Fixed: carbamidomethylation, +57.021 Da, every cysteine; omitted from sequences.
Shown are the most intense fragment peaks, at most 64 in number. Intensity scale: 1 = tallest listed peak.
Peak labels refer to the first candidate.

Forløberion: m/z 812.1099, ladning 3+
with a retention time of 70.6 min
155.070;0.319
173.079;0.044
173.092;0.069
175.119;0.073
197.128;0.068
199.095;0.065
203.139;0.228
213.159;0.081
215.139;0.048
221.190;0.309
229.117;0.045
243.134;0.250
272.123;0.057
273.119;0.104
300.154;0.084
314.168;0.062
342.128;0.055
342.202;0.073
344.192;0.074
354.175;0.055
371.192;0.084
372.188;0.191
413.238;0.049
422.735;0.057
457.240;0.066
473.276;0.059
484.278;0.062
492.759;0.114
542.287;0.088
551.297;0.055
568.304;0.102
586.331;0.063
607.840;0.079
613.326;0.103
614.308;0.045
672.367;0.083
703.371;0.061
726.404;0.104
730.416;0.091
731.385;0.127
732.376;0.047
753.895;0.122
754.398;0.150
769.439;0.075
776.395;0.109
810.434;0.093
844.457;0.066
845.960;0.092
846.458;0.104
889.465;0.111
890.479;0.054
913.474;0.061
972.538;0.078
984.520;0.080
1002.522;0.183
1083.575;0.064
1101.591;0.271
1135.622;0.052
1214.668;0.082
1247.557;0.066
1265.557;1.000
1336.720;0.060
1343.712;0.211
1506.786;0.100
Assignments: b12 = 1101.591, y2 = 203.139, b14 = 1343.712, b5 = 372.188, b11 = 1002.522, b8 = 731.385, internal GSGA = 273.119, y7-H2O = 726.404, b7 = 568.304, b15 = 1506.786, internal AAEV = 371.192, internal AEV = 300.154, b13 = 1214.668, b11-H2O = 984.520, a5 = 344.192, internal VLE = 342.202, b9 = 844.457, b12-H2O = 1083.575, y3-H2O = 314.168, b10-H2O = 913.474, a8 = 703.371, internal PVYL = 473.276, internal AAE = 272.123, b5-H2O = 354.175, internal AVLE = 413.238
Rank 1: VGSGAPVYLSAVLEYLAAEVLELA
Estimated probability: 0.90
Chemical formula: C113H180N24O35
Calculated mass: 2433.3043 Da
Matched intensity: 37%
Cleavages seen: 10 of 23
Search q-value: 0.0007
Measured neutral mass: 2433.308 Da
Termini: one end was not made by the enzyme

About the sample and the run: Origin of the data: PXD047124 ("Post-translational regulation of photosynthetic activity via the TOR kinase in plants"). Sample origin: Nicotiana benthamiana. Agroinfiltrated leaves; biotin-labelled proteins enriched on streptavidin beads, or GFP-fusions immunoprecipitated with anti-GFP nanobody beads; on-bead or S-trap trypsin digestion; C18 nanoLC, Q Exactive Plus positive mode, top-10 DDA. Sample details: material: leaf; treatment: AZD-8055 (TOR inhibitor); dose: 10 µM. Digestion: trypsin. Spectra were acquired by HCD fragmentation.